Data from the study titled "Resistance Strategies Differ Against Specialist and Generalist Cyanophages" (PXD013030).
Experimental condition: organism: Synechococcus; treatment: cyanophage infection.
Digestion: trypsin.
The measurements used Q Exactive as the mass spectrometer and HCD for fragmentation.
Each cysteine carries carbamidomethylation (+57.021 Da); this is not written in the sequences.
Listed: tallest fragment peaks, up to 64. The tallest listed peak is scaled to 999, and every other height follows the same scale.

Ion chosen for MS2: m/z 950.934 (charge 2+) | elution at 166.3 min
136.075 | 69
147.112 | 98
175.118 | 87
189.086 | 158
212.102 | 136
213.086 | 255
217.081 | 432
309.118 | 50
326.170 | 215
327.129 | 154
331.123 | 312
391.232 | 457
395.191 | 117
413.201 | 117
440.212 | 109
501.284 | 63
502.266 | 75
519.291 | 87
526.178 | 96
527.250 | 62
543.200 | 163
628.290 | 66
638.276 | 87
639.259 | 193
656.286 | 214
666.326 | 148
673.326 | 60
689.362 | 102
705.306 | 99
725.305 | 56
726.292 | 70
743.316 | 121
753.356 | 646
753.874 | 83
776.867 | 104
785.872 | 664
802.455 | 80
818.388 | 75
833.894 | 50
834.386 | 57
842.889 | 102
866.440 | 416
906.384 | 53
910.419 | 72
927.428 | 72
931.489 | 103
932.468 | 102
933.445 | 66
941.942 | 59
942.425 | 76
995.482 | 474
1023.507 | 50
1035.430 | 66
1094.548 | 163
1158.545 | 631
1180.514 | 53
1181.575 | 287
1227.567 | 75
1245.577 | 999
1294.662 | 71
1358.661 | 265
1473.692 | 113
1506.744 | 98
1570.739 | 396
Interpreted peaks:
- y1, 147.11
- y3, 391.23
- y4, 519.29
- y5, 666.33
- y6, 753.36
- y7, 866.44
- y8, 995.48
- y9, 1158.55
- y10, 1245.58
- y11, 1358.66
- y12, 1473.69
- y13, 1570.74
- y13²⁺, 785.87
- y14²⁺, 842.89
- b2, 217.08
- b3, 331.12
- b5, 543.20
- b6, 656.29
- b7, 743.32
- b8, 906.38
- b9, 1035.43
- y4-NH3, 502.27
- y6-CH4SO, 689.36
- y8-CH4SO, 931.49
- y9-CH4SO, 1094.55
- y10-CH4SO, 1181.58
- y10-H2O, 1227.57
- y11-CH4SO, 1294.66
- y13-CH4SO, 1506.74
- y13-CH4SO²⁺, 753.87
- y13-H2O²⁺, 776.87
- y14-H2O²⁺, 833.89
- y14-NH3²⁺, 834.39
- b5-NH3, 526.18
- b6-H2O, 638.28
- b6-NH3, 639.26
- b7-H2O, 725.31
- b7-NH3, 726.29
- a2, 189.09
- a6, 628.29
- p-NH3²⁺, 942.43
- internal NP, 212.10
- internal PD, 213.09
- internal PDL, 326.17
- internal NPD, 327.13
- internal PDLS, 413.20
- internal NPDL, 440.21
- internal PDLSYE, 705.31
- Imm-Y, 136.08
Interpretation: SENPDLSYEISM(+15.99)QPFK
Estimated confidence: 0.99
Molecular formula: C83H125N19O30S | Matched intensity: 90% | Backbone bonds with an ion: 13 of 15 | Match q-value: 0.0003 | Order not shown by the fragments: S1-E2, P14-F15